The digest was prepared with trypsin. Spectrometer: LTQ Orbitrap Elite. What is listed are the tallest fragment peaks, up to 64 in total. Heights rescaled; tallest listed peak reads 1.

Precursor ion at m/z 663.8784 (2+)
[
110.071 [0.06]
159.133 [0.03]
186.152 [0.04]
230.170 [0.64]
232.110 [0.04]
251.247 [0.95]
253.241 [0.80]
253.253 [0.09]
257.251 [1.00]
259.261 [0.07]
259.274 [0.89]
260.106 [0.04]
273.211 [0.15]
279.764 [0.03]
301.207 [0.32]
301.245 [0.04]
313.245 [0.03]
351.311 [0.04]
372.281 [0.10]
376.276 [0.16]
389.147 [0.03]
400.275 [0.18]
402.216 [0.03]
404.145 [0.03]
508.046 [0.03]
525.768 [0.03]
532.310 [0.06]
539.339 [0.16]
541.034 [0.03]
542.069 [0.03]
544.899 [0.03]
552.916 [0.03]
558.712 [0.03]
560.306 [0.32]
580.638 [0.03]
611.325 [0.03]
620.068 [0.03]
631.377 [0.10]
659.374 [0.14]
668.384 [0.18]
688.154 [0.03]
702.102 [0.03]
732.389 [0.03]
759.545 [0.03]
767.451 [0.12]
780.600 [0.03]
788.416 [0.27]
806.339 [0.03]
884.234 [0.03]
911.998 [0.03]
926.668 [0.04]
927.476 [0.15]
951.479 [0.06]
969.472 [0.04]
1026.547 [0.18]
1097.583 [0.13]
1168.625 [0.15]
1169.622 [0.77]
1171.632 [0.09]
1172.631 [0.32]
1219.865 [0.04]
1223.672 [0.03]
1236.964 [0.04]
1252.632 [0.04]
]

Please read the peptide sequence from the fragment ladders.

At charge 2+, a precursor m/z of 663.8784 gives a neutral mass of 1325.742 Da.

Stepping through the y ions from the C-terminus, beginning from water plus a proton (19.018):
y1 376.276: +357.258 = K(+229.16)
y2 539.339: +163.063 = Y
y3 668.384: +129.045 = E
y4 767.451: +99.067 = V
y5 927.476: +160.025 = C(+57.02)
y6 1026.547: +99.071 = V
Remaining mass between the last y ion and MH+: 300.20 = A with the terminal +229.16

Here is the b series, read from the N-terminus and starting from a proton (1.007):
b1 301.207: +300.200 = A with the terminal +229.16
b2 400.275: +99.068 = V
b3 560.306: +160.031 = C(+57.02)
b4 659.374: +99.068 = V
b5 788.416: +129.042 = E
b6 951.479: +163.063 = Y
From the end of the b ladder to the whole peptide (MH+, less water): 357.26 = K(+229.16)

Sequence matched: (tmt)-AVC(cam)VEYK(tmt) (theoretical mass 1325.742 Da).

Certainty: 99%
Labelled peaks: 230.170 (cleaved tag) | 273.211 (a1) | 301.207 (b1) | 372.281 (a2) | 376.276 (y1) | 389.147 (int. C(cam)VE) | 400.275 (b2) | 532.310 (a3) | 539.339 (y2) | 560.306 (b3) | 631.377 (a4) | 659.374 (b4) | 668.384 (y3) | 767.451 (y4) | 788.416 (b5) | 927.476 (y5) | 951.479 (b6) | 1026.547 (y6)